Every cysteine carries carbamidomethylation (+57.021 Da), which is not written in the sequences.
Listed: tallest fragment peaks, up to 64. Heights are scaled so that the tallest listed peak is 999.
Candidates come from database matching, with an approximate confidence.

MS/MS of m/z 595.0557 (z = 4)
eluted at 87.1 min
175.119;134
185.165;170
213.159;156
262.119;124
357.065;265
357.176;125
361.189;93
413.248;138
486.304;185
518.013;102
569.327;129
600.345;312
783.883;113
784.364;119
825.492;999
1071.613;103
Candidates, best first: {"LVIENLEDSYNFDPKNPTLR": 0.90}
Formula: C106H165N27O35
Calculated monoisotopic mass: 2376.1961 Da
Share of listed intensity explained: 79%
Bond coverage: 7 of 19
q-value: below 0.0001
Taxon: Streptococcus mutans
Annotated peaks:
m/z 175.119: y1+
m/z 486.304: y4+
m/z 600.345: y5+
m/z 825.492: y7+
m/z 413.248: y7++
m/z 783.883: y13++
m/z 213.159: b2+
m/z 569.327: b5+
m/z 185.165: a2+
m/z 262.119: NF internal
m/z 357.176: IEN internal

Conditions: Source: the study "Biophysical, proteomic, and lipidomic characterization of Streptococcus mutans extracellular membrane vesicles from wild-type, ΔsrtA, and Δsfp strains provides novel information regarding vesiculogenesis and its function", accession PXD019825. Derived from Streptococcus mutans serotype C. Recorded for this sample: material: cytoplasmic membrane; medium: Terleckyj defined medium; genotype: sfp deletion. Protein digestion was performed with trypsin. Recorded on Q Exactive HF.